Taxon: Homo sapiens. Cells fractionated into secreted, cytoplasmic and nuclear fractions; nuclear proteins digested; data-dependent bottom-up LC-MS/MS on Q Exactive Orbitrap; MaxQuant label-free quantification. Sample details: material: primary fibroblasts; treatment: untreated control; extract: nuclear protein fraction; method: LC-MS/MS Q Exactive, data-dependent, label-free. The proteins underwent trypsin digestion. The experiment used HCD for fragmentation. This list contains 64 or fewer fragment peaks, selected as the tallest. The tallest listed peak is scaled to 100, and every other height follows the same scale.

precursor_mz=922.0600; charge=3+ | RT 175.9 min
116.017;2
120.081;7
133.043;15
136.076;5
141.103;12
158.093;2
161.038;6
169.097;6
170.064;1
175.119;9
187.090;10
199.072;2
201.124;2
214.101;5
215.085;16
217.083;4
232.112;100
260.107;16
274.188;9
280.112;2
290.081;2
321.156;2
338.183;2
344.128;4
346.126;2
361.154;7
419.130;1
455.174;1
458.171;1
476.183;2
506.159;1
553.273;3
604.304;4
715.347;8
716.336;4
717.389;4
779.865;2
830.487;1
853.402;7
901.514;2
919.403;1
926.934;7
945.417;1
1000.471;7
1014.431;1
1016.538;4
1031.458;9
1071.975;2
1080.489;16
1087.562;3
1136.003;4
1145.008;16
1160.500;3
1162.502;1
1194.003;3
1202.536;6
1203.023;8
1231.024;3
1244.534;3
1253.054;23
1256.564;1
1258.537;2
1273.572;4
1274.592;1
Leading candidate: C[Carbamidomethyl]VTDEC[Carbamidomethyl]FFFERLESNNYNTYR (99%)
Modified residues: carbamidomethylation on C1 and carbamidomethylation on C6
Protein: Fibroblast growth factor 2 (FGF2, P09038)
Protein positions: 229-249
Order taken from the database: C1-V2, S14-N16, N18-T19
Labelled peaks: y1 (175.119) | y2 (338.183) | y4 (553.273) | y5 (716.336) | y8 (1031.458) | y9 (1160.500) | y10 (1273.572) | y11^2+ (715.347) | y12^2+ (779.865) | y13^2+ (853.402) | y14^2+ (926.934) | y15^2+ (1000.471) | y16^2+ (1080.489) | y17^2+ (1145.008) | y19^2+ (1253.054) | b2 (260.107) | b3 (361.154) | b4 (476.183) | y1-NH3 (158.093) | y2-NH3 (321.156) | y8-NH3 (1014.431) | y10-NH3 (1256.564) | y16-NH3^2+ (1071.975) | y17-H2O^2+ (1136.003) | y18-NH3^2+ (1194.003) | y19-NH3^2+ (1244.534) | b4-H2O (458.171) | a1 (133.043) | a2 (232.112) | int(TD-H2O) (199.072) | int(VT) (201.124) | int(TD) (217.083) | int(EC[Carbamidomethyl]) (290.081) | int(TDE) (346.126) | int(C[Carbamidomethyl]FF) (455.174) | int(TDEC[Carbamidomethyl]) (506.159) | imm. F (120.081) | imm. Y (136.076)